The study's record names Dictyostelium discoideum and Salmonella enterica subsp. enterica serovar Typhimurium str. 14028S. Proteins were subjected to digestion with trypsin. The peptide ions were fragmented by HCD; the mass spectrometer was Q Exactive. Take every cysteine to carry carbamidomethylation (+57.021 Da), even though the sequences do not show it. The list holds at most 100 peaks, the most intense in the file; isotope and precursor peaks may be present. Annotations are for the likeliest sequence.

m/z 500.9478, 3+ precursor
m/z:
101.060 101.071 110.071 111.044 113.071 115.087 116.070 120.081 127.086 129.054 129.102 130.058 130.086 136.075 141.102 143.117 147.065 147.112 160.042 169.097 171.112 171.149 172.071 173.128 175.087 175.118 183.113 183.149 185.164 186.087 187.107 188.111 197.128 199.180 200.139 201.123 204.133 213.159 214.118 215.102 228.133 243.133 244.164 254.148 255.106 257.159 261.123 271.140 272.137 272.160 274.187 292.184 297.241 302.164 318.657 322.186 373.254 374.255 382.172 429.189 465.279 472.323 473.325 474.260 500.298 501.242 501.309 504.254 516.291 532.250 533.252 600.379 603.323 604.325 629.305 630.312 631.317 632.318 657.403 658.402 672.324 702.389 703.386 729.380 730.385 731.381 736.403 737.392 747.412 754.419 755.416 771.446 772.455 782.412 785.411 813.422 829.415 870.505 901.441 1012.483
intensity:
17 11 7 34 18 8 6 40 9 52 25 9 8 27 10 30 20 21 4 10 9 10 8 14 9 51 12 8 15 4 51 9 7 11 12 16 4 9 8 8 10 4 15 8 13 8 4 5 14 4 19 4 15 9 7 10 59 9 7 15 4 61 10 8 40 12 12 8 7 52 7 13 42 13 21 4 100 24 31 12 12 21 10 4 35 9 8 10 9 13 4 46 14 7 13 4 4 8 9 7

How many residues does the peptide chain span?
It contains 13 residues.

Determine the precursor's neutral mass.
The m/z less the proton mass (1.00728), all multiplied by 3, is 1499.822 Da.

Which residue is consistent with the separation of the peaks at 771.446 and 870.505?
Gap 99.059: valine (V), residue mass 99.068.

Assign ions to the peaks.
175.118 [y1 +R], 274.187 [y2 +V], 373.254 [y3 +V], 472.323 [y4 +V], 600.379 [y5 +Q], 657.403 [y6 +G], 771.446 [y7 +N], 870.505 [y8 +V], 272.137 [b2 +DR], 532.250 [b4 +PY], 631.317 [b5 +V], 730.385 [b6 +V], 901.441 [b8 +NG], 257.159 [y2-NH3], 292.184 [y5-NH3^2], 754.419 [y7-NH3], 255.106 [b2-NH3], 1012.483 [b9-NH3], 504.254 [a4], 603.323 [a5], 702.389 [a6], 271.140 [VNG internal], 516.291 [RPYV internal], 101.071 [imm. Q], 136.075 [imm. Y], 374.255 [y3 13C], 473.325 [y4 13C], 533.252 [b4 13C], 604.325 [a5 13C], 632.318 [b5 13C], 658.402 [y6 13C], 703.386 [a6 13C], 755.416 [y7-NH3 13C], 772.455 [y7 13C]

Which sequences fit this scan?
DRPYVVNGQVVVR (near certain, 99%)

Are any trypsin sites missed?
Missed cleavages: none.

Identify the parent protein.
Dihydrolipoyllysine-residue succinyltransferase component of 2-oxoglutarate dehydrogenase complex, mitochondrial (odhB, Q869Y7, Dictyostelium discoideum), residues 387 to 399.